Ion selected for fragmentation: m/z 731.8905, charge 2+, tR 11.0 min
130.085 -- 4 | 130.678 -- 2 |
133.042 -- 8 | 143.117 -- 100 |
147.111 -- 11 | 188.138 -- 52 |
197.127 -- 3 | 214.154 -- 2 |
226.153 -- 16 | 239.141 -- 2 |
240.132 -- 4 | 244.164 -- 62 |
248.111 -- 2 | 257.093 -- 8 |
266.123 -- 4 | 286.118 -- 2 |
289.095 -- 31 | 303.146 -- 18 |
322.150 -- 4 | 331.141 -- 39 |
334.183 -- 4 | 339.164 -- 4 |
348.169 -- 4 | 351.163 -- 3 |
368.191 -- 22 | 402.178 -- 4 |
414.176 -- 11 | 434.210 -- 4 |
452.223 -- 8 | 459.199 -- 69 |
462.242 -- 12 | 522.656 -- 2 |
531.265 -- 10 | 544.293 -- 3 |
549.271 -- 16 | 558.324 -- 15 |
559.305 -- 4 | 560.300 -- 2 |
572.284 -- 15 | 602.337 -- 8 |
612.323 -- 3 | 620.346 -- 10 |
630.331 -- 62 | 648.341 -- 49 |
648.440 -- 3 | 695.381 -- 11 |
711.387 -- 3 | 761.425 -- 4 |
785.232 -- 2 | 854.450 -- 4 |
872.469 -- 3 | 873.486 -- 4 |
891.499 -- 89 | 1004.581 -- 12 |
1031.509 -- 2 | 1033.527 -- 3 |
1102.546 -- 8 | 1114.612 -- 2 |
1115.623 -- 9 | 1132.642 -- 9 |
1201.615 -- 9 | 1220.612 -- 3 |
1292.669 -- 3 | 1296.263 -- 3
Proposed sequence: [+57.0215]-LC[+57.0215]QIPVHGASVPK [fairly confident]
PTMs: carbamidomethylation on the N-terminus and carbamidomethylation on C2; Elemental formula: C64H107N19O18S; Calculated monoisotopic mass: 1461.7762 Da; Error: -6.7 ppm; Share of listed intensity explained: 65%; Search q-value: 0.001; Protein match: Latent-transforming growth factor beta-binding protein 1 (LTBP1, Q14766); Protein positions: 429-441; Precursor neutral mass: 1461.766 Da; Order not shown by the fragments: P5-V6, G8-A9, S10-V11
Peak annotations:
147.111: y1
244.164: y2
558.324: y6
695.381: y7
891.499: y9
1004.581: y10
1132.642: y11
1292.669: y12
331.141: b2
459.199: b3
572.284: b4
1033.527: b9
130.085: y1-NH3
226.153: y2-H2O
873.486: y9-H2O
1115.623: y11-NH3
1102.546: b10-H2O
1201.615: b11-H2O
143.117: a1
303.146: a2
197.127: internal PV
266.123: internal HGA
289.095: internal C[+57.0215]Q
334.183: internal PVH
402.178: internal C[+57.0215]QI
462.242: internal PVHGA
549.271: internal PVHGAS
133.042: C(cam) immonium

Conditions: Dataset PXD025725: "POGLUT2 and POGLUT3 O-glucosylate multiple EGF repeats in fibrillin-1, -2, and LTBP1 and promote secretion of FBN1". Source species: Homo sapiens. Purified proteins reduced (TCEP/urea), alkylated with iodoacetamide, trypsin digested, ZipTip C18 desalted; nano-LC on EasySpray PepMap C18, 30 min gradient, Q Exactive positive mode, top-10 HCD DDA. Experimental condition: strain: HEK293T; material: recombinant protein purified from conditioned medium; genotype: wild type; protein: LTBP1. Protease: trypsin. Data were collected with HCD fragmentation on Q Exactive.